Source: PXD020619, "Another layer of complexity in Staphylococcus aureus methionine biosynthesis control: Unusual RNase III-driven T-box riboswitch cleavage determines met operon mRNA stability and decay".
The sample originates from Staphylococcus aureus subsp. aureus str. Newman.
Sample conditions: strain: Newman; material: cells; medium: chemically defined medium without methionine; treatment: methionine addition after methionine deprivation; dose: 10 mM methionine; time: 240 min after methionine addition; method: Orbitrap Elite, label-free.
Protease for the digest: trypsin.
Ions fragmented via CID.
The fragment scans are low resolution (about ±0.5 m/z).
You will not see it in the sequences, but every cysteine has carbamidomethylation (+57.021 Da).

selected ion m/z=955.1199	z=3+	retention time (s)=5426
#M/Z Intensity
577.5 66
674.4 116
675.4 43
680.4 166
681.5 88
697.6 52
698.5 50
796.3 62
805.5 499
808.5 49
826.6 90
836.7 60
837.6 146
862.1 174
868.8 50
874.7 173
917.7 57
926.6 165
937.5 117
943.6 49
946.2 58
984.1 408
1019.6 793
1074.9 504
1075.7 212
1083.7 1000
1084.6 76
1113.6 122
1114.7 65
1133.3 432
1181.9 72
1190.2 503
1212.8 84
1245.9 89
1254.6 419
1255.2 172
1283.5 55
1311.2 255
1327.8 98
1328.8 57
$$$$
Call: EIIENVQADELPTEESDDLKEYQR [strong]
Modifications: none
Chemical formula: C121H191N31O49
Calculated monoisotopic mass: 2862.3407 Da
Mass error: -1.0 ppm
Bonds covered: 9 of 23
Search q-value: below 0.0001
Source protein: Dynamin N-terminal domain-containing protein (NWMN_1351, A0A0H3KGG7)
Species: Staphylococcus aureus
Measured neutral mass: 2862.338 Da
Residues whose order the peaks leave open: E1-I2, I3-E4, P12-R24
Labelled peaks:
- b6-H2O or y17 3+, 680.4
- y13-H2O 2+, 796.3
- y13 2+, 805.5
- b7-H2O, 808.5
- b7, 826.6
- y14 2+, 862.1
- y22 3+, 874.7
- y15 2+, 926.6
- y16 2+, 984.1
- y17 2+, 1019.6
- y18 2+, 1083.7
- a10, 1113.6
- y19 2+, 1133.3
- y20 2+, 1190.2
- b11 or y21 2+, 1254.6
- y22 2+, 1311.2